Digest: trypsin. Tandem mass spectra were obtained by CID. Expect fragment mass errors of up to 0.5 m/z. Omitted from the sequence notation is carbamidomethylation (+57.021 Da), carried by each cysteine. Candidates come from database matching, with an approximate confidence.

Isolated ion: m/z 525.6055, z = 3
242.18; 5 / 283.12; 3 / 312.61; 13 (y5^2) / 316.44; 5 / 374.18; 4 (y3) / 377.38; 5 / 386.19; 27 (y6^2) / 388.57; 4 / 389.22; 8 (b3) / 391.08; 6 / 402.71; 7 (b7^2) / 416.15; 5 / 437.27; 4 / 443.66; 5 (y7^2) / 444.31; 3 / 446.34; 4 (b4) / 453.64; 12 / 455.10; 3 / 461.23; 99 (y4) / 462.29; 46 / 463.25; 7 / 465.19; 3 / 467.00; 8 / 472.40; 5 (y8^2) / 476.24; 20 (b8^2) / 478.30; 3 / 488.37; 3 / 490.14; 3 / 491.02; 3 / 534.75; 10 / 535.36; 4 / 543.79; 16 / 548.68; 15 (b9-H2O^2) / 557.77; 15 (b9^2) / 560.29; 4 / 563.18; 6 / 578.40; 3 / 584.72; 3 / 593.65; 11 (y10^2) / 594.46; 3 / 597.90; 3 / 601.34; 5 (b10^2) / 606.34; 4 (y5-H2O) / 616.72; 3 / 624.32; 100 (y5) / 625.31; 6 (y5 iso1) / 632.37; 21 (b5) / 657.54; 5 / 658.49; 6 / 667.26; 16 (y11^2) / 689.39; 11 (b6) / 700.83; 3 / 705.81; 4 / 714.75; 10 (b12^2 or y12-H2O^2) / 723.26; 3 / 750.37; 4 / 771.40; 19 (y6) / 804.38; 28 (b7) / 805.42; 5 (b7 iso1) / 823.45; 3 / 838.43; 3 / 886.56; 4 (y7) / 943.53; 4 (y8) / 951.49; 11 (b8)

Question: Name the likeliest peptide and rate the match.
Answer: KIFGWGDFYSNIK [0.99]